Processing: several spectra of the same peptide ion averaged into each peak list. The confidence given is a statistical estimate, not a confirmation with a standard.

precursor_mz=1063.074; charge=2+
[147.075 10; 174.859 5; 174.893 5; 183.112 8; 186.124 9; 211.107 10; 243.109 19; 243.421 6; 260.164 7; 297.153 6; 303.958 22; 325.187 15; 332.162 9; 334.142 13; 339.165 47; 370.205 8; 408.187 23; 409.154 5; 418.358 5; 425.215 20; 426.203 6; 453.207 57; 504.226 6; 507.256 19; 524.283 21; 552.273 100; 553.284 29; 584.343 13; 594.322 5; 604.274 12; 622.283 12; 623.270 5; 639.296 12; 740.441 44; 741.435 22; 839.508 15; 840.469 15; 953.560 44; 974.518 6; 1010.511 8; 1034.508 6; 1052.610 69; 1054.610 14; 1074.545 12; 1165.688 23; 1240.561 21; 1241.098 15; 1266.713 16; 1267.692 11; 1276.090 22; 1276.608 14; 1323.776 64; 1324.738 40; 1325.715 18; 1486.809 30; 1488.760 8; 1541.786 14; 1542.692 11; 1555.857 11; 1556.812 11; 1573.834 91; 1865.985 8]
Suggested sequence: Q[Gln->pyro-Glu]VQNVSYGTIVNVRPVQIQ
Chance of being right: 99%
Modifications: cyclisation to pyroglutamate on Q1; Theoretical neutral mass: 2124.1328 Da; Protein: Outer membrane lipoprotein SlyB (slyB, P0A905); Species: Escherichia coli
Fragment annotation: 147.08 (y1) | 260.16 (y2) | 584.34 (y5) | 740.44 (y6) | 839.51 (y7) | 953.56 (y8) | 1052.61 (y9) | 1165.69 (y10) | 1266.71 (y11) | 1323.78 (y12) | 1486.81 (y13) | 1573.83 (y14) | 211.11 (b2) | 339.17 (b3) | 453.21 (b4) | 552.27 (b5) | 639.30 (b6) | 1541.79 (b14) | 1865.99 (b17) | 370.21 (y3-H2O) | 1555.86 (y14-H2O) | 1556.81 (y14-NH3) | 622.28 (b6-NH3) | 183.11 (a2) | 425.22 (a4) | 524.28 (a5) | 243.11 (int. QN) | 325.19 (int. PVQ) | 553.28 (b5 iso1) | 741.44 (y6 iso1)

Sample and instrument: The material is from Escherichia coli. Tandem mass spectra were obtained by HCD.